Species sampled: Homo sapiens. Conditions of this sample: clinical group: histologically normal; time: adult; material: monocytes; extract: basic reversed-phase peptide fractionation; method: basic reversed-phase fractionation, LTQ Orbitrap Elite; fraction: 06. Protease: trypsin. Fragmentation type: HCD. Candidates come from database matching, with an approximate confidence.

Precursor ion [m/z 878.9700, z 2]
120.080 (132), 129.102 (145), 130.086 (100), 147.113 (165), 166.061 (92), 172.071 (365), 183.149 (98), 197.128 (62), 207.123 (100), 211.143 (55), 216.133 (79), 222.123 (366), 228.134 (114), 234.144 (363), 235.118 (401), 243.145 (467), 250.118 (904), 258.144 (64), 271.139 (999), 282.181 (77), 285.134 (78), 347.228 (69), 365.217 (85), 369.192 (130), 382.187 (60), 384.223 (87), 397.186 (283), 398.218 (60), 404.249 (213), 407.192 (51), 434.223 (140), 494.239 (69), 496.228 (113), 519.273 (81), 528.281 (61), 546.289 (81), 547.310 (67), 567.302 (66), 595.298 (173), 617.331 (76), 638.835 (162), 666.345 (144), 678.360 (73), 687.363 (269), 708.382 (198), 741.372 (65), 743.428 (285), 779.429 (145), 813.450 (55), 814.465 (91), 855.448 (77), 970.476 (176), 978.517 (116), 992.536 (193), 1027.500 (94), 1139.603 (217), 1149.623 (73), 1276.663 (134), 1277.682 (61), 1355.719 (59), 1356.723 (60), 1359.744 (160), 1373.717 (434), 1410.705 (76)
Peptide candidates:
1. [+43.0058]-GAVLPHFNVLFDGLSK (near certain)
Mods: carbamylation on the N-terminus
Molecular formula: C82H125N21O22
Theoretical neutral mass: 1755.9308 Da
Mass error: -3.0 ppm
Protein match: Protein VAC14 homolog (VAC14, Q08AM6)
Location: 126-141
Taxon: Homo sapiens
Precursor neutral mass: 1755.925 Da
Order not shown by the fragments: G1-A2, N8-V9
Identified fragments: 147.113 y1 | 234.144 y2 | 347.228 y3 | 404.249 y4 | 519.273 y5 | 666.345 y6 | 779.429 y7 | 992.536 y9 | 1139.603 y10 | 1276.663 y11 | 638.835 y11^2 | 1373.717 y12 | 687.363 y12^2 | 172.071 b2 | 271.139 b3 | 384.223 b4 | 978.517 b9 | 1410.705 b13 | 129.102 y1-H2O | 130.086 y1-NH3 | 216.133 y2-H2O | 1355.719 y12-H2O | 678.360 y12-H2O^2 | 243.145 a3 | 183.149 LP-CO internal | 207.123 PH-CO internal | 211.143 LP internal | 235.118 PH internal | 258.144 GLS internal | 285.134 HF internal | 382.187 PHF internal | 496.228 PHFN internal | 595.298 PHFNV internal | 708.382 PHFNVL internal | 120.080 imm(F) | 1356.723 y12-H2O 13C